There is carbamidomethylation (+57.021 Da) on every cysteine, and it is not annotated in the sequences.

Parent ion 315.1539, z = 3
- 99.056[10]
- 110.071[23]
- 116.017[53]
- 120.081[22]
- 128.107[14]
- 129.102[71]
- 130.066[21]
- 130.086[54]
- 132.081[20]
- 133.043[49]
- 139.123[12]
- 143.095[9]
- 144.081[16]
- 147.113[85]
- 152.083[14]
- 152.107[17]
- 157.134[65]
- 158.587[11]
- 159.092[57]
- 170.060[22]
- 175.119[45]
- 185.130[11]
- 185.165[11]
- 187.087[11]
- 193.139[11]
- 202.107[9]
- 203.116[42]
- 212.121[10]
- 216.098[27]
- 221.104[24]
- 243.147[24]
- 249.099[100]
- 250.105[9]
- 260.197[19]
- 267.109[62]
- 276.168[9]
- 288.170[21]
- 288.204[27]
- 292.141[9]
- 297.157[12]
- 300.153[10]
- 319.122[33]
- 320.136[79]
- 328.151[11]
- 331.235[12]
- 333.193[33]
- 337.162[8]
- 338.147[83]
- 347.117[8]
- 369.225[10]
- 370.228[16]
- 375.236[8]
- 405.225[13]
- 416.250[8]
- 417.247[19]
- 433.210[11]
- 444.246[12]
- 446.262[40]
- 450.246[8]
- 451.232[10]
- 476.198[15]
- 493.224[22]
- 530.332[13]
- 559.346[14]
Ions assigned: 147.113: y1, 333.193: y2, 493.224: y3, 267.109: b2, 338.147: b3, 451.232: b4, 129.102: y1-H2O, 130.086: y1-NH3, 158.587: y2-NH3²⁺, 476.198: y3-NH3, 249.099: b2-H2O, 320.136: b3-H2O, 110.071: Imm-H, 133.043: Imm-C(cam), 159.092: Imm-W
Peptide matches:
  EHALCWK (prob. 99%)
Theoretical neutral mass: 942.4382 Da; Matched intensity: 46%; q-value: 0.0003; Source protein: Trifunctional purine biosynthetic protein adenosine-3 (A0A8R1WJ54); Position in protein: 15-21; Order taken from the database: E1-H2

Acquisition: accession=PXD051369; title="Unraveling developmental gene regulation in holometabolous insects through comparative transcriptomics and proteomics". Taxonomy: Bombyx mori. Experimental condition: material: whole animal; time: pupa, day 3 post-pupation; stage: pupa. Proteins were cut into peptides with trypsin. Run on Orbitrap Exploris 480, fragmented with HCD.